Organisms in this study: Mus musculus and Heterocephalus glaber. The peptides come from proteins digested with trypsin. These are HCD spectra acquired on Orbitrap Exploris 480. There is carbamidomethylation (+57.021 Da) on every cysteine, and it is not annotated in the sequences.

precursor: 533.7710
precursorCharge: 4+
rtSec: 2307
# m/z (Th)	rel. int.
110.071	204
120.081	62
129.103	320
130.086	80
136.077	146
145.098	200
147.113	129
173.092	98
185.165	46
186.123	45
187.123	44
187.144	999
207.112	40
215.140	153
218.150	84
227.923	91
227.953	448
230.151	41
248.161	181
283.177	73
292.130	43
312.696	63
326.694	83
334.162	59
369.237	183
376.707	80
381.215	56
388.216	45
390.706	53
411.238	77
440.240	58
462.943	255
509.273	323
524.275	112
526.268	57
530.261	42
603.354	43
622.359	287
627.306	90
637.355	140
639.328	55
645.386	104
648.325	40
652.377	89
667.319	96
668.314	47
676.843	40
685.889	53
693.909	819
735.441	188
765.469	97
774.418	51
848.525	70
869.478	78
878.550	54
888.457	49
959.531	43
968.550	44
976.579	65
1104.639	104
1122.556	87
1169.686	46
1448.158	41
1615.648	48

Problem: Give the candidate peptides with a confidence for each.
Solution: TANKDHLVMAYNHLFETK
ID confidence: firm

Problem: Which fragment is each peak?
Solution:
- y1-H2O, 129.103
- imm H, 110.071
- a2, 145.098
- y2, 248.161
- imm Y, 136.077
- y5, 637.355
- y1, 147.113
- y4, 524.275
- b2, 173.092
- b6, 667.319
- y10 2+, 627.306
- y9, 1122.556
- y1-NH3, 130.086
- imm F, 120.081
- b6 2+, 334.162
- b8 2+, 440.240
- y8 2+, 526.268
- b7 2+, 390.706
- y6, 774.418
- y7, 888.457
- y11-NH3 2+, 668.314
- b5, 530.261
- y2-H2O, 230.151
- y11 2+, 676.843
Likely interfering peptide: TIPGKQQLLIGAYAK [z=3] - b2 215.140, y2 218.150, y3 381.215, y5 509.273, y6 622.359, y7 735.441, y8 848.525, y10 1104.639